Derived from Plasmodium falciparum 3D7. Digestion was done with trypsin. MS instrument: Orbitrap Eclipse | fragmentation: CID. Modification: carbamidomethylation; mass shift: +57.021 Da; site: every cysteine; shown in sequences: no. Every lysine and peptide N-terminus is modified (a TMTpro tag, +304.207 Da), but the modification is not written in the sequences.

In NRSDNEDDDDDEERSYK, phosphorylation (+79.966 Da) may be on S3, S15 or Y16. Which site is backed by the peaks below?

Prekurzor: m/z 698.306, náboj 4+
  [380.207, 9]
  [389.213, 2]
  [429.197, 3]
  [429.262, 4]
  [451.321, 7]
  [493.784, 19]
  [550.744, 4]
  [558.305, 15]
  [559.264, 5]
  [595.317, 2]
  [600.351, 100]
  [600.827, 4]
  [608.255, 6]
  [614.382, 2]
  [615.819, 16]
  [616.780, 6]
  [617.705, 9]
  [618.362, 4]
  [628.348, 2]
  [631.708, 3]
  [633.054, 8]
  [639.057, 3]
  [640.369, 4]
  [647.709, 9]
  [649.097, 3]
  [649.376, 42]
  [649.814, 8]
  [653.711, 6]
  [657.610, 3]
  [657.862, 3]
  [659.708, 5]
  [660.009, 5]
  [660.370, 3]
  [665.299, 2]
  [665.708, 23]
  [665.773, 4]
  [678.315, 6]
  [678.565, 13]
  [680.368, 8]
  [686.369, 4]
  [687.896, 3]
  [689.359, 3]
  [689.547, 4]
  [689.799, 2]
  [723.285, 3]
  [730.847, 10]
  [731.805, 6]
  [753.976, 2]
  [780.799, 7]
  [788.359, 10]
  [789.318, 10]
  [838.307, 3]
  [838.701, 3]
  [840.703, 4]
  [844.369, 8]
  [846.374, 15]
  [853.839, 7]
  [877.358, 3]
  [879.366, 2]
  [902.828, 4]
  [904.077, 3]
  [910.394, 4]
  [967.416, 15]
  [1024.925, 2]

Answer: S3 (NRS[Phospho]DNEDDDDDEERSYK). The fragment evidence, y5^2 at 493.784, y6^2 at 558.305 and y7^2 at 615.819, agrees with S3 but not with S15. ion(s): y5^2 at 493.784, y6^2 at 558.305 and y7^2 at 615.819 | fits: S3 | does not fit: Y16.

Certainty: 0.99
Peak assignments:
m/z 451.321: y1
m/z 614.382: y2
m/z 429.262: y4^2
m/z 493.784: y5^2
m/z 558.305: y6^2
m/z 615.819: y7^2
m/z 730.847: y9^2
m/z 788.359: y10^2
m/z 910.394: y12^2
m/z 967.416: y13^2
m/z 1024.925: y14^2
m/z 429.197: b4^2
m/z 550.744: b6^2
m/z 608.255: b7^2
m/z 665.773: b8^2
m/z 723.285: b9^2
m/z 780.799: b10^2
m/z 838.307: b11^2
m/z 902.828: b12^2
m/z 380.207: b4-H3PO4^2
m/z 559.264: b7-H3PO4^2
m/z 616.780: b8-H3PO4^2
m/z 731.805: b10-H3PO4^2
m/z 789.318: b11-H3PO4^2
m/z 853.839: b12-H3PO4^2